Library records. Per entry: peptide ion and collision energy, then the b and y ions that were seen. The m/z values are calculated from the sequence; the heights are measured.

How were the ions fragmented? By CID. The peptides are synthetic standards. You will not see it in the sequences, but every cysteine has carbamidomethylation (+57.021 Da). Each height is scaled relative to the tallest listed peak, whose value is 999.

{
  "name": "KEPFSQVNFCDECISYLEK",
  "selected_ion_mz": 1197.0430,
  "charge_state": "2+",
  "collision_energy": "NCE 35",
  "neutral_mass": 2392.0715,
  "mz_array": [1891.820,1841.783,1804.788,1754.751,1676.729,1641.667,1577.661,1481.637,1463.618,1352.594,1316.550,1237.567,1156.519,1132.996,1123.990,1077.536,1068.474,1041.492,1019.948,1002.927,946.414,930.468,921.395,912.450,877.879,838.868,821.337,816.425,789.334,752.419,741.322,732.313,717.357,676.801,658.779,639.335,619.287,589.298,552.303,539.272,502.266,389.239,355.198],
  "intensity_array": [92,50,43,116,179,34,512,86,261,259,316,43,137,84,34,104,999,347,12,26,43,74,20,156,14,6,20,103,16,50,4,6,53,5,6,238,6,25,82,2,35,48,5],
  "assignment": ["y15","b15","y14","b14","y13","b13","y12","b12","y11","b11","y10","b10","y9","y18++","b18++","b9","y17++","y8","y16++","b16++","y15++","b8","b15++","y7","b14++","y13++","b13++","b7","y12++","y6","b12++","y11++","b6","b11++","y10++","y5","b10++","b5","y4","b9++","b4","y3","b3"]
}

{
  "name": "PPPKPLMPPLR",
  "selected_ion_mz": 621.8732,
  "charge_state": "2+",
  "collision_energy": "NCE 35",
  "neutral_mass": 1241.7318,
  "mz_array": [1145.686,1068.627,1048.634,955.543,951.581,858.491,823.486,761.438,726.433,630.397,613.349,573.347,524.820,517.313,482.309,478.275,476.294,429.749,420.261,412.247,385.256,381.223,307.178,292.166,288.203,259.160,195.113,175.119],
  "intensity_array": [14,26,203,7,16,8,403,47,21,9,380,999,116,16,102,12,39,7,40,32,10,7,8,3,8,4,12,4],
  "assignment": ["y10","b10","y9","b9","y8","b8","y7","b7","y6","b6","y5","y10++","y9++","b5","y4","b9++","y8++","b8++","b4","y7++","y3","b7++","y5++","b3","y2","b5++","b2","y1"]
}

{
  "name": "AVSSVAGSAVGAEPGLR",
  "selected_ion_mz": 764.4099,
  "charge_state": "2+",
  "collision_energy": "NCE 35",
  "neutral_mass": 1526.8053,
  "mz_array": [1357.707,1353.701,1270.675,1240.617,1183.643,1183.595,1086.543,1084.575,1013.537,957.500,956.516,886.463,869.484,829.441,798.447,730.373,728.891,699.378,679.357,659.336,642.357,635.841,592.325,572.304,571.320,542.791,515.282,507.272,444.245,442.277,345.224,345.177,288.203,258.145],
  "intensity_array": [8,51,3,7,28,28,688,429,411,296,128,143,182,346,549,182,4,891,56,52,259,16,2,69,522,4,67,4,55,999,17,17,5,2],
  "assignment": ["y15","b16","y14","b15","y13","b14","b13","y12","y11","b12","y10","b11","y9","b10","y8","b9","y16++","y7","y15++","b8","y6","y14++","y13++","b7","y5","y12++","b6","y11++","b5","y4","y3","b4","y2","b3"]
}

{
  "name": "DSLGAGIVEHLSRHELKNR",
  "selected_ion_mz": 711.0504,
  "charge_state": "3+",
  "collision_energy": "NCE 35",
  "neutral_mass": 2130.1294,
  "mz_array": [1335.702,1289.719,1179.600,1092.568,1039.576,1008.559,979.484,979.016,965.042,952.544,921.995,908.500,879.990,857.947,844.471,842.425,815.960,801.405,796.442,759.418,736.884,668.354,659.383,645.363,614.314,590.304,576.833,530.341,520.291,501.230,490.246,476.775,444.209,417.257,373.172,330.195,316.150,289.162,209.132,203.066],
  "intensity_array": [4,1,1,11,2,2,16,16,145,5,13,999,289,6,784,8,150,44,36,428,4,34,26,151,25,4,38,39,50,17,1,19,24,10,24,2,6,4,1,3],
  "assignment": ["b13","y10","b12","b11","y8","y18++","b10","b18++","y17++","y7","b17++","y16++","y15++","b16++","y14++","b9","y13++","b15++","y6","y12++","b14++","b13++","y5","y10++","b7","b12++","y9++","y4","y8++","b6","b10++","y7++","b5","y3","b4","y5++","b3","y2","y3++","b2"]
}

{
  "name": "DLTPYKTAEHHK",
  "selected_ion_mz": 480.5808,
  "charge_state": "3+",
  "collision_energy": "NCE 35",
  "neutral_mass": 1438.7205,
  "mz_array": [1156.563,1019.504,1013.516,890.462,850.453,819.425,722.358,718.377,662.854,647.315,621.310,606.312,590.282,578.785,555.788,550.273,510.256,507.262,427.219,421.231,410.216,330.166,311.159,284.172,229.118,211.119,147.113],
  "intensity_array": [1,4,3,1,12,10,24,47,41,275,66,657,115,82,758,118,64,63,999,91,66,154,29,72,196,16,51],
  "assignment": ["b10","b9","y8","b8","y7","b7","y6","b6","y11++","b11++","y5","y10++","b5","b10++","y9++","y4","b9++","y8++","b4","y3","b7++","b3","y5++","y2","b2","y3++","y1"]
}

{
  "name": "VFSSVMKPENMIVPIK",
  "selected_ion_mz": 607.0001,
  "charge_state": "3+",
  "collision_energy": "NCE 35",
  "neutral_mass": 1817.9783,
  "mz_array": [1462.743,1363.675,1299.716,1250.591,1168.676,1119.550,1040.581,1005.507,943.528,876.465,860.462,836.944,814.486,786.928,780.402,779.412,743.412,731.875,700.443,699.896,682.341,651.317,650.362,625.799,584.842,569.402,560.279,520.277,503.257,472.268,456.318,438.736,421.208,407.746,390.210,357.250,350.725,334.176,285.205,260.197,247.144,179.128],
  "intensity_array": [1,1,1,1,1,2,14,3,4,1,56,2,8,999,10,56,118,7,72,42,8,107,349,13,49,44,6,67,21,2,20,1,7,6,3,16,2,18,1,5,85,1],
  "assignment": ["b13","b12","y11","b11","y10","b10","y9","b9","y8","b8","y15++","b15++","y7","y14++","b14++","b7","y13++","b13++","y6","y12++","b12++","b6","y11++","b11++","y10++","y5","b10++","b5","b9++","y8++","y4","b8++","b4","y7++","b7++","y3","y6++","b3","y5++","y2","b2","y3++"]
}

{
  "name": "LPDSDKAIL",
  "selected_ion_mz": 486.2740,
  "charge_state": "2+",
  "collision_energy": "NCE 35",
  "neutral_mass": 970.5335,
  "mz_array": [858.457,840.446,761.404,727.362,656.325,646.377,559.345,528.230,444.318,429.732,420.727,413.203,381.206,364.185,328.666,326.171,323.692,316.223,280.176,245.186,211.144],
  "intensity_array": [62,132,128,74,29,34,12,16,10,999,270,12,4,43,4,15,1,2,4,21,72],
  "assignment": ["y8","b8","y7","b7","b6","y6","y5","b5","y4","y8++","b8++","b4","y7++","b7++","b6++","b3","y6++","y3","y5++","y2","b2"]
}